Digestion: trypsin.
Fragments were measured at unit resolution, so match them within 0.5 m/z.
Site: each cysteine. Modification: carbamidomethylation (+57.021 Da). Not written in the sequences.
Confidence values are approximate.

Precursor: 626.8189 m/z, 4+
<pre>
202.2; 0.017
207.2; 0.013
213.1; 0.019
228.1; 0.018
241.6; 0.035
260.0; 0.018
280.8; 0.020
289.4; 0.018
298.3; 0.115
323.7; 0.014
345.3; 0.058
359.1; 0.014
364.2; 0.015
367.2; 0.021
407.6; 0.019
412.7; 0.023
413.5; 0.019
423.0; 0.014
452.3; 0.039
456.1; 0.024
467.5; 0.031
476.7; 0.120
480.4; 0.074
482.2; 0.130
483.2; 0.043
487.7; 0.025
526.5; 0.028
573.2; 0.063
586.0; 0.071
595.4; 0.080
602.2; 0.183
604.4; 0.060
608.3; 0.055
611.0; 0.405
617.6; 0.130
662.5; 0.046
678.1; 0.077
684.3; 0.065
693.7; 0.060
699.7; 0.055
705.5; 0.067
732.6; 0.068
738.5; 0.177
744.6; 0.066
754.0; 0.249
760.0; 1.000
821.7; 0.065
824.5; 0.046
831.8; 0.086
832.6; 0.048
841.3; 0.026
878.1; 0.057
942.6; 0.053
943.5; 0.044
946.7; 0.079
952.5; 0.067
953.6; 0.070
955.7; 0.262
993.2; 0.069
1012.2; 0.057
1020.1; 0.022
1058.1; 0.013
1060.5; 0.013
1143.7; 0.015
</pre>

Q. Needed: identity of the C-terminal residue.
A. It is arginine (R).

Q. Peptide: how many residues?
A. Length: 21 residues.

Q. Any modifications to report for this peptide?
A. Yes - oxidation on M9.

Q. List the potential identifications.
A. VKYETELAM(ox)RQSVENDIHGLR
Posterior probability: 0.99

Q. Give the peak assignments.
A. [(298.3, "y5++"), (345.3, "y3+"), (412.7, "y7++"), (482.2, "y4+"), (483.2, "y4+ isotope"), (595.4, "y5+"), (760.0, "y19+++"), (821.7, "y14++"), (824.5, "y7+"), (831.8, "b14-H2O++"), (878.1, "y15++"), (942.6, "y16++"), (953.6, "y8+"), (955.7, "b16++"), (993.2, "y17++"), (1012.2, "b17++")]

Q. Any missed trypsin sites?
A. 2 skipped, after K2 and R10.

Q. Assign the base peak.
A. m/z 760.0 is assigned as y19+++, that is, the last 19 residues (YETELAMRQSVENDIHGLR), charge 3+.

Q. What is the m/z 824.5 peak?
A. m/z 824.5 represents y7+, namely the last 7 residues (NDIHGLR), charge 1+.